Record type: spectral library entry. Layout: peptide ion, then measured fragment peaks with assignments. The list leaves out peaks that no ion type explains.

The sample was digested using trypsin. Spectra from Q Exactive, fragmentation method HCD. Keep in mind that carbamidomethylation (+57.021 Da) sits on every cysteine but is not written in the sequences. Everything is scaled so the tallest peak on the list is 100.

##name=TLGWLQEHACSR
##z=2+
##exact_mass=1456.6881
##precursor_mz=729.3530
       M/Z    int (%) annotation
   101.072       22.2 Q immonium
   102.055       15.3 E immonium
   110.072       22.8 H immonium
   159.092       49.4 W immonium
   175.119       24.7        y_1
   187.144       77.0        a_2
   215.139       31.1        b_2
   216.114       18.4 int(GW-CO)
   242.151        8.3    int(LQ)
   244.109       26.4    int(GW)
   244.168        5.5        a_3
   272.162       24.3        b_3
   422.184       19.7        y_3
   430.246       29.9        a_4
   435.190        5.8  y_7-H2O²⁺
   435.679        5.1  y_7-NH3²⁺
   458.238       20.0        b_4
   493.222       28.7        y_4
   500.738       23.7      y_8²⁺
   593.782       16.6      y_9²⁺
   622.288       78.4     y_10²⁺
   630.280       52.9        y_5
   678.831       23.0     y_11²⁺
   720.350       25.9    p-H2O²⁺
   720.840       19.5    p-NH3²⁺
   759.319       61.5        y_6
   870.360       16.2    y_7-NH3
   887.378      100.0        y_7
   983.447        7.6    y_8-NH3
  1000.464       79.4        y_8
  1186.539        5.8        y_9
  1243.574       56.1       y_10
Match probability: 0.99

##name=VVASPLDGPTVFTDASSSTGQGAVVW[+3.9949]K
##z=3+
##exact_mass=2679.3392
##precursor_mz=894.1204
       M/Z    int (%) annotation
   101.071        6.6 Q immonium
   120.081      100.0 F immonium
   129.102       16.0    y_1-H2O
   147.113       32.1        y_1
   159.077        8.8    int(AS)
   159.091       12.1 W immonium
   171.113        9.9    int(VA)
   171.149       33.2        a_2
   183.149        7.5 int(PL-CO)
   199.144       51.8        b_2
   211.144        7.9    int(PL)
   217.082        9.9    int(TD)
   228.134        8.5   int(GAV)
   270.181       21.2        b_3
   320.160       22.6    y_2-NH3
   326.172        8.0   int(PLD)
   337.188       38.0        y_2
   357.214       21.2        b_4
   436.257       29.5        y_3
   535.331        8.0        y_4
   581.297        7.0 int(PLDGPT)
   663.384       20.2        y_6
   791.447        7.6        y_7
   848.461       42.1        y_8
   937.490        7.5       b_10
   949.511       32.7        y_9
  1018.544       21.5   b_11-H2O
  1036.557       56.8       b_11
  1123.566       30.4       y_11
  1162.572        9.2     y_23²⁺
  1210.602       36.6       y_12
  1497.715        9.9       y_15
Match probability: 0.90

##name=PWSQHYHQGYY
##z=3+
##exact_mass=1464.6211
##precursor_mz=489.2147
       M/Z    int (%) annotation
   101.072        9.5 Q immonium
   110.072       24.9 H immonium
   136.076      100.0 Y immonium
   159.092        8.5 W immonium
   182.081       32.3        y_1
   256.145       12.2        a_2
   284.139       11.2        b_2
   345.146        3.4        y_2
   468.712        7.7      b_7²⁺
   532.739        8.4      b_8²⁺
   552.740        3.4  b_9-NH3²⁺
   561.250       17.1      b_9²⁺
   636.289        3.4        b_5
   771.361        2.9        a_6
   781.340        3.2    b_6-H2O
   799.353        6.4        b_6
   936.413        4.0        b_7
Match probability: 0.99

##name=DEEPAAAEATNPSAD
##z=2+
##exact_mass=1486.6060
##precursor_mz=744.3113
       M/Z    int (%) annotation
   102.055        5.2 E immonium
   134.045        5.6        y_1
   205.082       15.1        y_2
   217.082       36.8        a_2
   238.119       13.4 int(PSA-H2O)
   240.135       15.7   int(PAA)
   245.077       51.3        b_2
   256.129       13.4   int(PSA)
   287.136        5.4   int(ATN)
   292.115        5.5        y_3
   311.171       19.1  int(PAAA)
   371.157       11.0    y_4-H2O
   374.121       23.9        b_3
   389.168      100.0        y_4
   440.213       13.5 int(PAAAE)
   511.249       14.4 int(PAAAEA)
   613.250       17.2        b_6
   684.283       19.8        b_7
   813.331        6.1        b_8
   884.366        5.8        b_9
   967.393        5.6   b_10-H2O
Match probability: 0.99